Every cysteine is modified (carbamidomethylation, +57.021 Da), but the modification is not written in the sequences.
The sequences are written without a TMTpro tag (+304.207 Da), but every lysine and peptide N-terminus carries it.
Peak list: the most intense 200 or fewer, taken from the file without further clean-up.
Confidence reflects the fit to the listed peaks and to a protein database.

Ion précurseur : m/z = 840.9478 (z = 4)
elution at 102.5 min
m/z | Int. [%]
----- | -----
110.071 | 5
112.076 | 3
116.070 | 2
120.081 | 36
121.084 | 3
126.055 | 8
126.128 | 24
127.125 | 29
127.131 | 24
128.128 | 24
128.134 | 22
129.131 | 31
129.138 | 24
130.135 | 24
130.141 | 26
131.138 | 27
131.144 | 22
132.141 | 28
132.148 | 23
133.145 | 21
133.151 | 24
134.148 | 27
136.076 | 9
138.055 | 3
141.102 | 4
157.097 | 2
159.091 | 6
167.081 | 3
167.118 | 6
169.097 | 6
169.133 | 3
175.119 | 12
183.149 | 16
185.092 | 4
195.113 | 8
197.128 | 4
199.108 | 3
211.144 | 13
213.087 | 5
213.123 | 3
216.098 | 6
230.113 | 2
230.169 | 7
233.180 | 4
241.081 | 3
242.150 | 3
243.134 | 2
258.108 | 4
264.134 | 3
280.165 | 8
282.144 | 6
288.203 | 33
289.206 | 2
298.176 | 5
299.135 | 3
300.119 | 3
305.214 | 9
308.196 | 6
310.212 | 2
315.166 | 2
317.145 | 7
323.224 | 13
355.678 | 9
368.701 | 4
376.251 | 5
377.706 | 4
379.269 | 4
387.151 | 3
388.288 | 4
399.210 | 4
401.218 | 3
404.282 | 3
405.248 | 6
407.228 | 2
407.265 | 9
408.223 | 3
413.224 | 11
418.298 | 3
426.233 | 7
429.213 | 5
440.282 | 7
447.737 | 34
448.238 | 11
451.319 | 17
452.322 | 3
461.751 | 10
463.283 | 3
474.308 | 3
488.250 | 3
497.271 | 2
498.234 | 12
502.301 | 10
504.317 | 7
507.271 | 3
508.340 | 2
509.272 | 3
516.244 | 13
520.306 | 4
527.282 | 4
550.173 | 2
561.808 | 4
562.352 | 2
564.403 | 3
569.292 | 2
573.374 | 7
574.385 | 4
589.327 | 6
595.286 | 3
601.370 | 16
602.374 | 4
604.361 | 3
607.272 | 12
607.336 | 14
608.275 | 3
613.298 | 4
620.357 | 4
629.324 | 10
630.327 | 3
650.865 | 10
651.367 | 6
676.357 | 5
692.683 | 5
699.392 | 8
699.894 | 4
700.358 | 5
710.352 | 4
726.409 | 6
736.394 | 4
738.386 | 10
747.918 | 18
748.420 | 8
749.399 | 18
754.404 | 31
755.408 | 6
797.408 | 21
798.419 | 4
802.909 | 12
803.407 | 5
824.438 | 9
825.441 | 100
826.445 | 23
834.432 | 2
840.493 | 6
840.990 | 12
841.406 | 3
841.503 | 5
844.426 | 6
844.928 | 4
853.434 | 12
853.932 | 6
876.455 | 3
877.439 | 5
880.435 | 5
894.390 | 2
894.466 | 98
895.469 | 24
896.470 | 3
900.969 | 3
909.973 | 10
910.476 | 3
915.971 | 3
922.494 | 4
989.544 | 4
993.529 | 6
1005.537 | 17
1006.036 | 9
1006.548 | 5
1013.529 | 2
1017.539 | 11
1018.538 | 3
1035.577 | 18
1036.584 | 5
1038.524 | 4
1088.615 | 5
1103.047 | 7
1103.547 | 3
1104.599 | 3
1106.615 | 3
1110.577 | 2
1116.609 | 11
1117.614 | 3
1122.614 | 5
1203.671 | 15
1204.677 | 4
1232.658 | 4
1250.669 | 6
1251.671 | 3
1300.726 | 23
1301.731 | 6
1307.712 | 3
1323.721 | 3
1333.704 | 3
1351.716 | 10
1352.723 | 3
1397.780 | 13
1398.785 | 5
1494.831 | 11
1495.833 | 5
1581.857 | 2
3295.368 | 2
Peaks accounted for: 825.441 b(6); 894.466 y(8); 120.081 imm F; 447.737 y(8)++; 288.203 y(2); 754.404 b(5); 129.131 tag reporter; 127.125 tag reporter; 132.141 tag reporter; 134.148 tag reporter; 131.138 tag reporter; 130.141 tag reporter; 128.128 tag reporter; 129.138 tag reporter; 126.128 tag reporter; 895.469 y(8) M+1; 130.135 tag reporter; 133.151 tag reporter; 127.131 tag reporter; 826.445 b(6) M+1; 132.148 tag reporter; 1300.726 y(12); 131.144 tag reporter; 128.134 tag reporter; 797.408 y(7); 133.145 tag reporter; 747.918 y(14)++; 1035.577 b(8); 1005.537 y(19)++; 601.370 int. PPPPLV; 183.149 int. PI-CO; 1203.671 y(11); 607.336 b(4); 516.244 int. PPSFS; 211.144 int. PI; 1397.780 y(13); 607.272 int. PPAPED; 175.119 y(1); 448.238 y(8)++ M+1; 1494.831 y(14); 1351.716 b(11); 629.324 y(5); 650.865 y(12)++; 502.301 int. PPPPL; 1006.036 y(19)++ M+1; 305.214 cleaved tag; 407.265 int. PPLV; 748.420 y(14)++ M+1; 699.392 y(13)++; 195.113 int. PP; 280.165 int. PIS-H2O; 317.145 int. SQT; 504.317 int. PPPLV; 426.233 int. PISQ; 216.098 int. SQ; 589.327 b(4)-H2O; 282.144 int. PPS; 755.408 b(5) M+1; 1301.731 y(12) M+1; 726.409 a(5); 169.097 int. AP; 308.196 int. PPL; 1250.669 b(10); 651.367 y(12)++ M+1; 405.248 int. PPPL; 993.529 y(9); 167.118 int. PP-CO; 1122.614 b(9); 376.251 b(1); 877.439 y(8)-NH3; 298.176 int. PIS; 700.358 y(6); 1495.833 y(14) M+1; 1036.584 b(8) M+1; 429.213 int. PPSF; 1398.785 y(13) M+1; 1088.615 y(10)-H2O; 527.282 int. PISQT; 798.419 y(7) M+1; 1204.677 y(11) M+1; 736.394 b(5)-H2O; 602.374 int. PPPPLV M+1; 520.306 b(3); 185.092 int. PS; 399.210 y(7)++; 699.894 y(13)++ M+1; 613.298 int. PPSFSP; 197.128 int. VP; 1232.658 b(10)-H2O; 922.494 b(7); 141.102 int. AP-CO; 896.470 y(8) M+2; 169.133 int. VP-CO; 1106.615 y(10); 1251.671 b(10) M+1; 1323.721 a(11); 1104.599 b(9)-H2O; 167.081 int. PS-H2O; 463.283 b(2); 876.455 y(8)-H2O; 264.134 int. PPS-H2O; 121.084 imm F M+1; 630.327 y(5) M+1; 299.135 int. SQT-H2O; 1333.704 b(11)-H2O; 1352.723 b(11) M+1; 608.275 int. PPAPED M+1; 199.108 int. TP; 315.166 y(5)++; 497.271 y(9)++; 1581.857 y(15); 157.097 int. PS-CO; 230.113 int. QT; 310.212 int. PLV; 289.206 y(2) M+1
Top candidate: ASGSFAPISQTPPSFSPPPPLVPPAPEDLR
P(correct): 99%
Modified residues: only the fixed ones | Precursor error: -3.1 ppm | Explained intensity: 76% | Cleavages seen: 24 of 29 | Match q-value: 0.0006 | From protein: Sorbin and SH3 domain-containing protein 1 (SORBS1, Q9BX66) | Protein positions: 227-256

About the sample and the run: Derived from Homo sapiens. The sample was digested using trypsin. MS2 spectra: HCD, acquired on Orbitrap Exploris 480.